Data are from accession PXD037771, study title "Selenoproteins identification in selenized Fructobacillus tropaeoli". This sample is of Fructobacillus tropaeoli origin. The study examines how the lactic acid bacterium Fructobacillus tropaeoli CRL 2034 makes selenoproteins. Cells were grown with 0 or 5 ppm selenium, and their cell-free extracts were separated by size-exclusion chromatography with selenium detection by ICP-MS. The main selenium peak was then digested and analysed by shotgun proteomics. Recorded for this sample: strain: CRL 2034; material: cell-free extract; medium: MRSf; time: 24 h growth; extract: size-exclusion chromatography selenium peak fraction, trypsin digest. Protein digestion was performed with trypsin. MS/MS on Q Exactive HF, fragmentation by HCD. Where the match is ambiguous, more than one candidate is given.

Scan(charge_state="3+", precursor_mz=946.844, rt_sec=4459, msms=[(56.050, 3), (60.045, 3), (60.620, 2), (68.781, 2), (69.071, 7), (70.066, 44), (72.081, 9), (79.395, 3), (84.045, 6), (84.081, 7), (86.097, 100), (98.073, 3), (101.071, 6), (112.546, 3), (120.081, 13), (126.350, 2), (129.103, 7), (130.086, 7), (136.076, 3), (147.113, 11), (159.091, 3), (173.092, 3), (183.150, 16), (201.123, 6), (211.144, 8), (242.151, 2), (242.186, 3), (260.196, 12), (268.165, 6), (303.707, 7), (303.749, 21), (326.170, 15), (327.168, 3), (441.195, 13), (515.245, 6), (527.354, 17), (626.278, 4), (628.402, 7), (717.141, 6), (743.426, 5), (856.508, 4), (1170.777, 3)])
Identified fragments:
147.113  y1 +K
260.196  y2 +I
527.354  y5 +PGI
628.402  y6 +T
743.426  y7 +D
856.508  y8 +I
129.103  y1-H2O
130.086  y1-NH3
242.186  y2-H2O
183.150  internal IP-CO
201.123  internal SL
211.144  internal IP
242.151  internal QI
268.165  internal PGI
326.170  internal PLD
441.195  internal PLDD
626.278  internal PLDDGQ
60.045  S immonium
70.066  P immonium
84.045  Q-NH3 immonium
84.081  K-NH3 immonium
86.097  L/I immonium
101.071  Q immonium
120.081  F immonium
Call: FPGTTLDQIAIPLDDGQSLIDTPGIIK (about even, 60%)
Precursor neutral mass: 2837.510 Da